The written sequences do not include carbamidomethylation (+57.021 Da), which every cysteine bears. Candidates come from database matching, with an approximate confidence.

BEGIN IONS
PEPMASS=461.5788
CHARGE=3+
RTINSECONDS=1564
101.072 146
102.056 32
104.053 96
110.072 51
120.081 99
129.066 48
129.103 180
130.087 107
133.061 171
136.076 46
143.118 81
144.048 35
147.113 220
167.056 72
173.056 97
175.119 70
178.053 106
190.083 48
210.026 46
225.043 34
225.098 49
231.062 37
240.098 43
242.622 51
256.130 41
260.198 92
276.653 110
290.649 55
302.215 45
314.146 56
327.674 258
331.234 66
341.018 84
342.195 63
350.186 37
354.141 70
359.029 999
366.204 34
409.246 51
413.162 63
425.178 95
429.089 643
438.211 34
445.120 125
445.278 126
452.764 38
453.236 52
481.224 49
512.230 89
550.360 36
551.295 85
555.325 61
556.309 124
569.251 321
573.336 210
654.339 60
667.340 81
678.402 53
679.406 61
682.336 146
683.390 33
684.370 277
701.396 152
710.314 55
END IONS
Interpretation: MSHGVGLQQNALK
Certainty: near certain
Alternative assignments: nothing close
PTMs: none
Molecular formula: C58H99N19O18S
Theoretical neutral mass: 1381.7136 Da
Error: +0.7 ppm
Source protein: Homeobox protein Hox-D13 (HOXD13, P35453)
Position in protein: 140-152
Observed mass: 1381.715 Da
Residues the ladder does not order: M1-G4
Explained peaks: 569.25 b6; 684.37 y6-NH3; 147.11 y1; 573.34 y5; 129.10 y1-H2O; 701.40 y6; 101.07 Imm-Q; 682.34 b7; 445.28 y4; 556.31 y5-NH3; 130.09 y1-NH3; 104.05 Imm-M; 260.20 y2; 512.23 b5; 331.23 y3; 413.16 b4; 654.34 a7; 314.15 int(QNA); 110.07 Imm-H

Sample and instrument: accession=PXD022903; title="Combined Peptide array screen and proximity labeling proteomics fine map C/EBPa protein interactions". The origin of the sample is Homo sapiens. Sample details: strain: NB4; material: cells; extract: neutravidin pulldown of biotinylated proteins; method: BioID, label-free DDA, Q Exactive HF-X. Protease used: trypsin. The peptide ions were fragmented by HCD.